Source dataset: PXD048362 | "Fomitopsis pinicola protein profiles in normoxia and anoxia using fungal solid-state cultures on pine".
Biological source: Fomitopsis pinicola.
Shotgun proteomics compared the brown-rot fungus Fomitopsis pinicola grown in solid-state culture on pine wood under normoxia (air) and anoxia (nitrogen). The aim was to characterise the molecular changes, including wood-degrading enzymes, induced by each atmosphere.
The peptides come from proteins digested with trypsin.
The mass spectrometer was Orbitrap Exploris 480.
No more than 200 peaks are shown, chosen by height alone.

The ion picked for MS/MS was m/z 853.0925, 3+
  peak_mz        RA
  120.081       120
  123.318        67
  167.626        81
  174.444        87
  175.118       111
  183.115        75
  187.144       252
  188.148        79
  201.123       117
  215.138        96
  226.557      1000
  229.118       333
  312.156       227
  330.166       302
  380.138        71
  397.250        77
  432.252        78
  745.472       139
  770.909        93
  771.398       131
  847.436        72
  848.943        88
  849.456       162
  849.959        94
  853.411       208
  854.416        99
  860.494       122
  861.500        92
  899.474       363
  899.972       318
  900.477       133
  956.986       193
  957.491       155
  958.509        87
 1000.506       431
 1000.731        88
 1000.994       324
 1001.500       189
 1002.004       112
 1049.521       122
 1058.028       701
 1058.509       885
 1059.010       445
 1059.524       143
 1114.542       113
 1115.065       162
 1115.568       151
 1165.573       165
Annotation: 175.12 [y1 +R], 745.47 [y6], 860.49 [y7 +D], 770.91 [y13 2+], 848.94 [y15 2+ +GV], 899.47 [y16 2+ +T], 956.99 [y17 2+ +D], 1000.51 [y18 2+ +S], 1058.03 [y19 2+ +D], 1114.54 [y20 2+ +I], 229.12 [b2 +LD], 330.17 [b3 +T], 958.51 [y8-NH3], 1049.52 [y19-NH3 2+], 312.16 [b3-H2O], 201.12 [a2], 187.14 [int TI-CO], 215.14 [int TI], 188.15 [int TI-CO M+1], 861.50 [y7 M+1], 899.97 [y16 2+ M+1], 900.48 [y16 2+ M+2], 957.49 [y17 2+ M+1]
Top candidate: LDTIDSDTGVSTLTYDDITTVRR
Confidence in the match: 0.99
Mass error: +0.1 ppm
Share of listed intensity explained: 48%
Source protein: Kinesin motor domain-containing protein (FOMPIDRAFT_1021204, S8FYL1)
Residues: 595-617
Measured neutral mass: 2556.256 Da